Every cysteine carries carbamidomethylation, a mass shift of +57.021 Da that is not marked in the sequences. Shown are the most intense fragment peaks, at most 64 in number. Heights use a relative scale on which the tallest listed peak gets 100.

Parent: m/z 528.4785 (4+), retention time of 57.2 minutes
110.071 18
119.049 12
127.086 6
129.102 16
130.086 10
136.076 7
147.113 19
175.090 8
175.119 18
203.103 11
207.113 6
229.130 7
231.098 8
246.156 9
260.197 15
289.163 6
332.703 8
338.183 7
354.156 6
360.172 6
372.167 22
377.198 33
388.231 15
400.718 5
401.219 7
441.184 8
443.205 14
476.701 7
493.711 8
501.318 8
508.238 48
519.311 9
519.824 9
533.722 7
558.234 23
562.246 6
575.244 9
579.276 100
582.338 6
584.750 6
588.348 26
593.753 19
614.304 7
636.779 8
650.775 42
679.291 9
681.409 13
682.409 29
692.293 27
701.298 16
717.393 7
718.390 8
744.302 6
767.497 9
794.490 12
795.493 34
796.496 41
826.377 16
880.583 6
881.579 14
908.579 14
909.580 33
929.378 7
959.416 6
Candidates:
1. AYHAMSSTHEANTMAMMAR	0.99
Molecular formula: C85H135N27O28S4
Error: -0.2 ppm
Intensity explained: 46%
Bonds covered: 12 of 18
From protein: ESAT-6-like protein EsxH (esxH, P9WNK3)
Location: 68-86
Protein's organism: Mycobacterium tuberculosis
Observed mass: 2109.885 Da
Order not fixed by the main ion series: A1-H3, M5-H9
Peak identities:
175.119  y_1
246.156  y_2
377.198  y_3
508.238  y_4
579.276  y_5
372.167  b_3
443.205  b_4
493.711  b_9 2+
558.234  b_10 2+
593.753  b_11 2+
650.775  b_12 2+
701.298  b_13 2+
229.130  y_2-NH3
360.172  y_3-NH3
562.246  y_5-NH3
354.156  b_3-H2O
584.750  b_11-H2O 2+
692.293  b_13-H2O 2+
207.113  a_2
110.071  imm(H)
136.076  imm(Y)

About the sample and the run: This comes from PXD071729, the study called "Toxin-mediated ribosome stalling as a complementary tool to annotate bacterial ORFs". The sample originates from Mycobacterium tuberculosis H37Rv. Peptides were produced with trypsin as the protease. Spectrometer: Orbitrap Eclipse.